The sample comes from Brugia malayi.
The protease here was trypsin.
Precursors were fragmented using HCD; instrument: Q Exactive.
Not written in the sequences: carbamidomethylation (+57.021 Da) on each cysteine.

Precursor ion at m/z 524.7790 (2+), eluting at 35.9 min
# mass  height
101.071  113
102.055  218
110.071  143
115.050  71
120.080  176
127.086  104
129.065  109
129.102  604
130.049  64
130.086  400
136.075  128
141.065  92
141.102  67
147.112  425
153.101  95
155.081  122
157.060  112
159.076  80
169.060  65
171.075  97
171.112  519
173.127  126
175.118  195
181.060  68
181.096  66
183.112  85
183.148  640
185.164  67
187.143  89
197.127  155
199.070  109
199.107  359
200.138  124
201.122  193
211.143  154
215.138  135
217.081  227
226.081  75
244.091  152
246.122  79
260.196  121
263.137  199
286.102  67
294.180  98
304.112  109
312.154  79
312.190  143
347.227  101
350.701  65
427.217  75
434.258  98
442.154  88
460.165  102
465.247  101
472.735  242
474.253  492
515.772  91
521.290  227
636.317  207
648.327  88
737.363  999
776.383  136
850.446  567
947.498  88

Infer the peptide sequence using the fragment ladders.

The precursor ion at m/z 524.7790 carries charge 2+, so its neutral mass is 1047.543 Da.

y-ion ladder, read starting at the C-terminus, from H2O plus a proton (19.018):
y1 147.112: +128.094 = K
y2 260.196: +113.084 = L/I
y3 347.227: +87.031 = S
y4 434.258: +87.031 = S
y5 521.290: +87.032 = S
y6 636.317: +115.027 = D
y7 737.363: +101.046 = T
y8 850.446: +113.083 = L/I
y9 947.498: +97.052 = P
Subtracting the last y ion from MH+: 101.05 = T

b series, read from the N-terminus, beginning at a proton (1.007):
b2 199.107: +198.100 = a gap, perhaps P + T
b3 312.190: +113.083 = L/I

Calculated mass 1047.545 Da; matched peptide TPITDSSSIK. Caveat: nothing in these steps tells L from I.

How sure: secure
Peak labels: 147.112 y1, 260.196 y2, 347.227 y3, 434.258 y4, 521.290 y5, 636.317 y6, 737.363 y7, 850.446 y8, 947.498 y9, 474.253 y9^2, 199.107 b2, 312.190 b3, 129.102 y1-H2O, 130.086 y1-NH3, 465.247 y9-H2O^2, 181.096 b2-H2O, 294.180 b3-H2O, 171.112 a2, 515.772 precursor-H2O^2, 173.127 internal SI-CO, 183.112 internal SI-H2O, 183.148 internal PI-CO, 187.143 internal IT-CO, 197.127 internal IT-H2O, 199.070 internal TD-H2O, 201.122 internal SI, 211.143 internal PI, 215.138 internal IT, 217.081 internal TD, 286.102 internal TDS-H2O, 304.112 internal TDS, 427.217 internal PITD